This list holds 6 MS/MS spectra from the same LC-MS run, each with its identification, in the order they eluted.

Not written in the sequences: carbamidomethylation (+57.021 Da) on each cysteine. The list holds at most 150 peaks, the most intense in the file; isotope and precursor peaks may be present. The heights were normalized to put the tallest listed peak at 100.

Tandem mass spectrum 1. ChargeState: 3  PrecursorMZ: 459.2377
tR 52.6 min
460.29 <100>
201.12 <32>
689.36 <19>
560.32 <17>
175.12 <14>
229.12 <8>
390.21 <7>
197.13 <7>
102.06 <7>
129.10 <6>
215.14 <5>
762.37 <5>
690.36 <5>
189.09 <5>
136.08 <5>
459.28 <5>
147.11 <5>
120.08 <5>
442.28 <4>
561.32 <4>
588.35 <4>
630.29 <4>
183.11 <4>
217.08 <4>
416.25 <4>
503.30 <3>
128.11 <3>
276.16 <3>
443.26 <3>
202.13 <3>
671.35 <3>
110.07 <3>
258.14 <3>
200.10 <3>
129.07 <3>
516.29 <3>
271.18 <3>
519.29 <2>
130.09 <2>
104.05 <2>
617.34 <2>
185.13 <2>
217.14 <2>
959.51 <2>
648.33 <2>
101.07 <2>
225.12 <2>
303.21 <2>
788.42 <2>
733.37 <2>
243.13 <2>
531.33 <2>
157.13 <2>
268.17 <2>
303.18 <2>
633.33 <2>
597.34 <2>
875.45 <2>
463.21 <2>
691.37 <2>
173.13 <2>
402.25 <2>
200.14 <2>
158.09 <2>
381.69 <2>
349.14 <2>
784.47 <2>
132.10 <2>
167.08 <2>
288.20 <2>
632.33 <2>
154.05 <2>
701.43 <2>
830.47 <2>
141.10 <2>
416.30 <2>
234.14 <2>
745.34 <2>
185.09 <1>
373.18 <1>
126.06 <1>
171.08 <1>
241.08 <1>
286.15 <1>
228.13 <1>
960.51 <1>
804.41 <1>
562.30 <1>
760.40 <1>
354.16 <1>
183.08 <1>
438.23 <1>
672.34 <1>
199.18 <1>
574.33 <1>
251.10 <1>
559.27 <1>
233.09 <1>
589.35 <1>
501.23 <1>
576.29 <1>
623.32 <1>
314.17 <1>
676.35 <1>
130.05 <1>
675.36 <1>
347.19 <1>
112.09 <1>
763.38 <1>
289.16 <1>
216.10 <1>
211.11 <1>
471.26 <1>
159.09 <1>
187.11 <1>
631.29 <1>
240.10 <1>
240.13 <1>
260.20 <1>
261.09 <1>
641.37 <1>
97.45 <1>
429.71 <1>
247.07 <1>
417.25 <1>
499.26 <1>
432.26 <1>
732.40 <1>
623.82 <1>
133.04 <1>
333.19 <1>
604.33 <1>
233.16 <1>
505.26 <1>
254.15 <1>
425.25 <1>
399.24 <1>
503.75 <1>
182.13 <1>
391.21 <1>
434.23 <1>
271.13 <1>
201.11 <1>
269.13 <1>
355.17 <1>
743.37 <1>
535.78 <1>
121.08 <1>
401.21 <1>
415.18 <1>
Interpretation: SEAQEEIGDLKR via the M+1 peak, strong
Modified residues: none
Explained intensity: 11%
Order not fixed by the main ion series: S1-E2, A3-Q4, G8-D9
Marked peaks:
101.07  imm. Q
102.06  imm. E
112.09  imm. R-NH3
158.09  y1-NH3
175.12  y1
189.09  a2
200.14  y3-NH3++
217.08  b2
303.21  y2
416.30  y3
471.26  y8-H2O++
535.78  y9-NH3++
588.35  y5
589.35  y5 13C
701.43  y6
830.47  y7
959.51  y8
960.51  y8 13C
Further peaks fit a co-eluting peptide: DLEGLSQR [z=2] - b2 229.12, y2 303.18, y3 390.21, b4 415.18, y4 503.30, y5 560.32, y6 689.36

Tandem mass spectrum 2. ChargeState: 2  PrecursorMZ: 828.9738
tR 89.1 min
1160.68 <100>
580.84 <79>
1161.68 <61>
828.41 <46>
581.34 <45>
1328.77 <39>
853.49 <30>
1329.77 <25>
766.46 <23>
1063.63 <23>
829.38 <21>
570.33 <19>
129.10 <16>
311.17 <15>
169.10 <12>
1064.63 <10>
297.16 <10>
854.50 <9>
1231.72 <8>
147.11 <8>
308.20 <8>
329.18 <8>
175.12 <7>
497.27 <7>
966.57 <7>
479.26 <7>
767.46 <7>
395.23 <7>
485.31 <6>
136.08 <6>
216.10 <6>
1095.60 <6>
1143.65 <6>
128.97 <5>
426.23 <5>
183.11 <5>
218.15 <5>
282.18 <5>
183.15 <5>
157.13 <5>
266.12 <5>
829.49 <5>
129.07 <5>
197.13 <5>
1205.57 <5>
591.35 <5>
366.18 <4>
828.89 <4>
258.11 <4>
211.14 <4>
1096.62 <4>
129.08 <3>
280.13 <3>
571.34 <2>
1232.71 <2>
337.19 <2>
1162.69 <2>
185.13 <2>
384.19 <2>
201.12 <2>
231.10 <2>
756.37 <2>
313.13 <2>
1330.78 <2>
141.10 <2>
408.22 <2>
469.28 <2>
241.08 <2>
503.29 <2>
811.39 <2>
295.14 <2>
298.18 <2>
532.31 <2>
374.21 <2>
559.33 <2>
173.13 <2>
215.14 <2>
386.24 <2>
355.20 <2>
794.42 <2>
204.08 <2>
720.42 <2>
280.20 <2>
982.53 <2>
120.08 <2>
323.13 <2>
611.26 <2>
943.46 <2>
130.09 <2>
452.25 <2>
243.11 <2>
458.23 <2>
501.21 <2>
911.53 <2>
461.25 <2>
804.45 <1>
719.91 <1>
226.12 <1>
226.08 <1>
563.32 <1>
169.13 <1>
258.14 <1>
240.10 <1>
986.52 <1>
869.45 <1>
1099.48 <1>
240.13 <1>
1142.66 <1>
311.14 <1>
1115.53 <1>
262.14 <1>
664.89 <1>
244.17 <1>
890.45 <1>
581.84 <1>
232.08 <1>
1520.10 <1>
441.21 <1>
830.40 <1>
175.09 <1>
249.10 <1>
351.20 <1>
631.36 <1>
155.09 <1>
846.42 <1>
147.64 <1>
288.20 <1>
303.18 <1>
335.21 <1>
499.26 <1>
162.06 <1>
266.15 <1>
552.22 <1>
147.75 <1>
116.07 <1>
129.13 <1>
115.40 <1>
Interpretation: LSQPAPPISPVPVAQR, very strong
Modified residues: none
Explained intensity: 71%
Order not fixed by the main ion series: L1-S2, P10-V11, P12-V13
Marked peaks:
141.10  int(PA-CO)
169.10  int(PA)
169.13  int(PV-CO)
173.13  a2
175.12  y1
183.11  b2-H2O
183.15  int(PI-CO)
197.13  int(PV)
201.12  b2
211.14  int(PI)
216.10  int(SQ)
226.12  int(QP)
266.15  int(PAP)
297.16  int(QPA)
298.18  int(PIS)
303.18  y2
308.20  int(PPI)
311.17  b3-H2O
329.18  b3
374.21  y3
384.19  int(SQPA)
395.23  int(PPIS)
408.22  b4-H2O
426.23  b4
469.28  a5
479.26  b5-H2O
497.27  b5
532.31  y10++
563.32  int(PAPPIS)
570.33  y5
571.34  y5 13C
580.84  y11++
581.34  y11++ 13C
581.84  y11++ 13C2
591.35  int(PPISPV)
664.89  y13++
719.91  y14-H2O++
720.42  y14-H2O++ 13C
766.46  y7
767.46  y7 13C
804.45  b8
853.49  y8
854.50  y8 13C
966.57  y9
1063.63  y10
1064.63  y10 13C
1142.66  y11-H2O
1143.65  y11-NH3
1160.68  y11
1161.68  y11 13C
1162.69  y11 13C2
1231.72  y12
1232.71  y12 13C
1328.77  y13
1329.77  y13 13C
1330.78  y13 13C2

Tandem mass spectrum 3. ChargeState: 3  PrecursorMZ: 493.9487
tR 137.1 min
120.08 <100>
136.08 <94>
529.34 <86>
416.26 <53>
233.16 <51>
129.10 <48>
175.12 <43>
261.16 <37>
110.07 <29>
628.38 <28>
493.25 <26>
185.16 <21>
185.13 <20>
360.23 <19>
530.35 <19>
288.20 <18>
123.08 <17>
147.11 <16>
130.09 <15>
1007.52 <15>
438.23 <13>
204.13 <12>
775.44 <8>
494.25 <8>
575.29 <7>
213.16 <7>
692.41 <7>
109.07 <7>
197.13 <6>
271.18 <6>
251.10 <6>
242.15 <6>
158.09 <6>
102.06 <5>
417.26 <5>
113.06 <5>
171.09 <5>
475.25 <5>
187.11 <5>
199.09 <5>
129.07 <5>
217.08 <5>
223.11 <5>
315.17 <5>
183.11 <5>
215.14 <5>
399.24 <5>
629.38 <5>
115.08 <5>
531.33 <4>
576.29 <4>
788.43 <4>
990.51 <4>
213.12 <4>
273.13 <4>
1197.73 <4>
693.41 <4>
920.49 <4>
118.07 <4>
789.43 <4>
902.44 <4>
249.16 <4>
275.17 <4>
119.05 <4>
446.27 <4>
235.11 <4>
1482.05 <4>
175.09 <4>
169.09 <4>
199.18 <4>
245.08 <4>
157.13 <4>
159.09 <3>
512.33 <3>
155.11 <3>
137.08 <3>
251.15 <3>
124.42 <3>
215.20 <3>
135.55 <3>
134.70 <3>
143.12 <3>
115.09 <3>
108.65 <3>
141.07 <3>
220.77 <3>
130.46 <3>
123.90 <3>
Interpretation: FIVLSNNYLQIR, very strong
Modified residues: none
Explained intensity: 58%
Order not fixed by the main ion series: F1-I2
Marked peaks:
120.08  imm. F
136.08  imm. Y
137.08  imm. Y 13C
158.09  y1-NH3
175.12  y1
185.16  int(IV-CO)
213.16  int(IV)
233.16  a2
242.15  int(LQ)
261.16  b2
271.18  y2-NH3
288.20  y2
315.17  int(LSN)
360.23  b3
399.24  y3-NH3
416.26  y3
417.26  y3 13C
529.34  y4
530.35  y4 13C
692.41  y5
693.41  y5 13C
788.43  b7
789.43  b7 13C
920.49  y7
990.51  y8-NH3
1007.52  y8

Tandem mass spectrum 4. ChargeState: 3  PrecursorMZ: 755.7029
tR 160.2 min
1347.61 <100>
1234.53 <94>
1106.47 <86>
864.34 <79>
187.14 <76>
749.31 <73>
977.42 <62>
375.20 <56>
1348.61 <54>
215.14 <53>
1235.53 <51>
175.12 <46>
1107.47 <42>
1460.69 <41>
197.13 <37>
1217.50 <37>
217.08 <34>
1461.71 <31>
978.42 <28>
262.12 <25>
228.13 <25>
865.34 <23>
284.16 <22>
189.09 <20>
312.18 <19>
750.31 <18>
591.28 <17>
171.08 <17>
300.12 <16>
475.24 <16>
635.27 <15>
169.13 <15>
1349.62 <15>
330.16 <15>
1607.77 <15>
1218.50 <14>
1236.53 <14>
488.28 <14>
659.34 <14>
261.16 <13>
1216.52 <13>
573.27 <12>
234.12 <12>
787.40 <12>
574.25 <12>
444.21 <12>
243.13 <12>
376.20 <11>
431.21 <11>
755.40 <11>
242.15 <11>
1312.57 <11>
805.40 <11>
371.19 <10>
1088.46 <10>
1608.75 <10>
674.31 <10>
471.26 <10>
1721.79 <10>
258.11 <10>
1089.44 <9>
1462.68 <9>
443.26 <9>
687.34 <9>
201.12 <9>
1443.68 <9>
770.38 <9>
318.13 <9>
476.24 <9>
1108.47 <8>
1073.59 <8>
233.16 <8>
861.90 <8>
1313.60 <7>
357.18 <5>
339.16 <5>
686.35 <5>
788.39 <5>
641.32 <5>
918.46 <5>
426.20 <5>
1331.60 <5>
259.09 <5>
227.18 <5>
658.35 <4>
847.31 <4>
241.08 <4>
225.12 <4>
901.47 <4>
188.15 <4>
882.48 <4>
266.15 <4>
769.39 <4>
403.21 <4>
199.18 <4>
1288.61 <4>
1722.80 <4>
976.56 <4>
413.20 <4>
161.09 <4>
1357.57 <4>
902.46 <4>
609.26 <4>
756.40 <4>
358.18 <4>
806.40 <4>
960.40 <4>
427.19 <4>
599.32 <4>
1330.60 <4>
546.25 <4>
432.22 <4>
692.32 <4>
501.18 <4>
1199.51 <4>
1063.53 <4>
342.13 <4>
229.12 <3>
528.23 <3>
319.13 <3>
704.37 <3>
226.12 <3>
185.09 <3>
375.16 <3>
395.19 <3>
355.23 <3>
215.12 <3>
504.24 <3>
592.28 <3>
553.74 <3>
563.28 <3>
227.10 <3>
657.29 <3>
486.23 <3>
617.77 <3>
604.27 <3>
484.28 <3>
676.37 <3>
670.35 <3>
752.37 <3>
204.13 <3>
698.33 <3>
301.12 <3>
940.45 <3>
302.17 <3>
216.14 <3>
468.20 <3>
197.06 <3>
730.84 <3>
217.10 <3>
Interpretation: LTSELNFLLQEIDNCYHR, very strong
Modified residues: only the fixed ones
Explained intensity: 82%
Order not fixed by the main ion series: L1-T2, L5-N6
Marked peaks:
161.09  int(TS-CO)
171.08  int(TS-H2O)
175.12  y1
187.14  a2
188.15  a2 13C
189.09  int(TS)
197.13  b2-H2O
199.18  int(LL-CO)
201.12  int(ID-CO)
215.14  b2
216.14  b2 13C
217.08  int(SE)
225.12  int(EL-H2O)
227.18  int(LL)
228.13  int(LN)
229.12  int(ID)
233.16  int(FL-CO)
234.12  int(NF-CO)
242.15  int(LQ)
243.13  int(EL)
258.11  int(QE)
261.16  int(FL)
262.12  int(NF)
284.16  b3-H2O
300.12  int(TSE-H2O)
301.12  int(TSE-H2O) 13C
302.17  b3
312.18  y2
318.13  int(TSE)
319.13  int(TSE) 13C
330.16  int(SEL)
339.16  int(ELN-H2O)
355.23  int(LLQ)
357.18  int(ELN)
371.19  int(LQE)
375.16  y5++
375.20  int(LNF)
376.20  int(LNF) 13C
413.20  b4-H2O
431.21  b4
432.22  b4 13C
444.21  int(SELN)
475.24  y3
476.24  y3 13C
484.28  int(LLQE)
488.28  int(LNFL)
553.74  y8++
609.26  y9-NH3++
617.77  y9++
635.27  y4
674.31  y10++
749.31  y5
750.31  y5 13C
787.40  b7-H2O
788.39  b7-NH3
805.40  b7
847.31  y6-NH3
864.34  y6
865.34  y6 13C
901.47  b8-NH3
960.40  y7-NH3
977.42  y7
978.42  y7 13C
1088.46  y8-H2O
1089.44  y8-NH3
1106.47  y8
1107.47  y8 13C
1108.47  y8 13C2
1216.52  y9-H2O
1217.50  y9-NH3
1218.50  y9-NH3 13C
1234.53  y9
1235.53  y9 13C
1236.53  y9 13C2
1347.61  y10
1348.61  y10 13C
1349.62  y10 13C2
1443.68  y11-NH3
1460.69  y11
1461.71  y11 13C
1607.77  y12

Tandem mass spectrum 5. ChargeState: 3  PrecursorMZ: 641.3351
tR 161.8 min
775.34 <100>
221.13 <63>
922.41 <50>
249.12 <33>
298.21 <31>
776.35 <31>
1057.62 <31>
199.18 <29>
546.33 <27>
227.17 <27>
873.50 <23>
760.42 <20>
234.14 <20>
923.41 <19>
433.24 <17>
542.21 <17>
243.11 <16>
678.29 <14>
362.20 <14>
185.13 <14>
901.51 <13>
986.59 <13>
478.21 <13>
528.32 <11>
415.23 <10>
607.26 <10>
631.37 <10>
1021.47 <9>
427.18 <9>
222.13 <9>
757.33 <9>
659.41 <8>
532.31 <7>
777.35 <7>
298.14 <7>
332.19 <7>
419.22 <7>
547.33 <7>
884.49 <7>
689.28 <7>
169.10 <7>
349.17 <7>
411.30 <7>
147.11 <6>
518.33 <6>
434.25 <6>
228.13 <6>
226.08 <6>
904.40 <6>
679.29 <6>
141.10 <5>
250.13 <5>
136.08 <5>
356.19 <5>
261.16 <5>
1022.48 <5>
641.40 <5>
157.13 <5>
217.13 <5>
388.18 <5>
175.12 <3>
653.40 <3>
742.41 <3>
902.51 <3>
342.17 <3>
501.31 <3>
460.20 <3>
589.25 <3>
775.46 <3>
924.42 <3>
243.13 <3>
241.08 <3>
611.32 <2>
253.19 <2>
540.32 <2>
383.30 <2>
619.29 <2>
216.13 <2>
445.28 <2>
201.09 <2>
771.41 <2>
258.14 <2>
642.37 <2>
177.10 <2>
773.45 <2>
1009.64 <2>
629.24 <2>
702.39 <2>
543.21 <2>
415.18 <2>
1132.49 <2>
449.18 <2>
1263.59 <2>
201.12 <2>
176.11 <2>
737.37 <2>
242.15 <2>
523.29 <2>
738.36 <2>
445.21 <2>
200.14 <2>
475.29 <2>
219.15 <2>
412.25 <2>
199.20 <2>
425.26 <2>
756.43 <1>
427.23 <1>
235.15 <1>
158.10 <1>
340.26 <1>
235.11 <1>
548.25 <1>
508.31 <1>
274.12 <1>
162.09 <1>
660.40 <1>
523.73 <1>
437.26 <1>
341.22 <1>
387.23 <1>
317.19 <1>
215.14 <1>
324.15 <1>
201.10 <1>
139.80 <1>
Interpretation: TFLALINQVFPAEEDSK, very strong
Modified residues: none
Explained intensity: 78%
Order not fixed by the main ion series: T1-F2
Marked peaks:
141.10  int(PA-CO)
147.11  y1
157.13  int(LA-CO)
169.10  int(PA)
185.13  int(LA)
199.18  int(LI-CO)
200.14  int(IN-CO)
201.09  int(AE)
216.13  y2-H2O
221.13  a2
222.13  a2 13C
227.17  int(LI)
228.13  int(IN)
234.14  y2
235.15  y2 13C
243.11  int(NQ)
249.12  b2
250.13  b2 13C
261.16  int(FL)
298.14  int(PAE)
298.21  int(LAL)
332.19  int(FLA)
341.22  int(LIN)
342.17  int(NQV)
349.17  y3
356.19  int(INQ)
362.20  b3
388.18  y7++
411.30  int(LALI)
412.25  int(ALIN)
415.23  b4-H2O
427.18  int(PAEE)
433.24  b4
434.25  b4 13C
445.21  int(FPAE)
445.28  int(FLAL)
460.20  y4-H2O
478.21  y4
518.33  a5
528.32  b5-H2O
542.21  int(PAEED)
543.21  int(PAEED) 13C
546.33  b5
547.33  b5 13C
589.25  y5-H2O
607.26  y5
629.24  int(PAEEDS)
659.41  b6
678.29  y6
679.29  y6 13C
756.43  b7-NH3
757.33  y7-H2O
773.45  b7
775.34  y7
776.35  y7 13C
777.35  y7 13C2
884.49  b8-NH3
901.51  b8
902.51  b8 13C
904.40  y8-H2O
922.41  y8
923.41  y8 13C
924.42  y8 13C2
1021.47  y9
1022.48  y9 13C
1263.59  y11

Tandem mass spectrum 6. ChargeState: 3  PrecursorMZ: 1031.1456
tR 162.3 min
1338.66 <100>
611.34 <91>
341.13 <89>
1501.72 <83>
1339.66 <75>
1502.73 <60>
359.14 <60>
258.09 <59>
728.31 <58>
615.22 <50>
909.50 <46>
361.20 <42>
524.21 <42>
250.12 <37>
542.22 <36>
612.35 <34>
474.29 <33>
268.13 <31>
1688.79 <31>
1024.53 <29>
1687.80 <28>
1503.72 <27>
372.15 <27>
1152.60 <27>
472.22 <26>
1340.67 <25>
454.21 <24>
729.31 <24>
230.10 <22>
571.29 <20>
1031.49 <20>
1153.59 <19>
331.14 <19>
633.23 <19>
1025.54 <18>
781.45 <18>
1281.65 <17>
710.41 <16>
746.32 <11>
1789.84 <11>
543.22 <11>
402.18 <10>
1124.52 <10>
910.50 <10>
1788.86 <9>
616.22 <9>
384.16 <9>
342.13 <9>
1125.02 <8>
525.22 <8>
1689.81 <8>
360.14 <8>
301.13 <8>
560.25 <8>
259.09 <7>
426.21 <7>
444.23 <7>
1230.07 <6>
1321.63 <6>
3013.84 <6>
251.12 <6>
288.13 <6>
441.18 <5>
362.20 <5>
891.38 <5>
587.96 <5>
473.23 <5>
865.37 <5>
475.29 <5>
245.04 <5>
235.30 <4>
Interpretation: [Gln->pyro-Glu]-QYPCTLVGTWNTWYGEQDQAVHLWR, very strong
Modified residues: cyclisation to pyroglutamate on the N-terminus
Explained intensity: 81%
Order not fixed by the main ion series: Q1-P3, C4-T5, V7-N11, W24-R25
Marked peaks:
230.10  int(PC-CO)
258.09  int(PC)
259.09  int(PC) 13C
288.13  int(TW)
301.13  int(WN)
341.13  int(PCT-H2O)
342.13  int(PCT-H2O) 13C
359.14  int(PCT)
360.14  int(PCT) 13C
361.20  y2
362.20  y2 13C
372.15  b3
384.16  int(TWN-H2O)
402.18  int(TWN)
444.23  int(VGTW)
472.22  int(PCTL)
473.23  int(PCTL) 13C
474.29  y3
475.29  y3 13C
571.29  int(PCTLV)
611.34  y4
612.35  y4 13C
615.22  b5-H2O
616.22  b5-H2O 13C
633.23  b5
710.41  y5
728.31  b6-H2O
729.31  b6-H2O 13C
746.32  b6
781.45  y6
909.50  y7
910.50  y7 13C
1024.53  y8
1025.54  y8 13C
1152.60  y9
1153.59  y9 13C
1281.65  y10
1321.63  y11-NH3
1338.66  y11
1339.66  y11 13C
1340.67  y11 13C2
1501.72  y12
1502.73  y12 13C
1503.72  y12 13C2
1687.80  y13
1688.79  y13 13C
1788.86  y14

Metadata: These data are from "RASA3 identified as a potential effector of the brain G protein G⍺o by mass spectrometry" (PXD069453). Sample organism: Mus musculus. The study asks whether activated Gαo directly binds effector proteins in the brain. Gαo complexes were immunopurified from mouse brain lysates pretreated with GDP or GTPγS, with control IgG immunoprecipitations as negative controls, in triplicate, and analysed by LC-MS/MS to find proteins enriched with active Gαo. Sample conditions: material: whole brain lysate immunoprecipitate; treatment: control IgG IP; extract: gel plug in-gel tryptic digest. The protease here was trypsin. Fragmentation was carried out by HCD, with Q Exactive Plus as the instrument.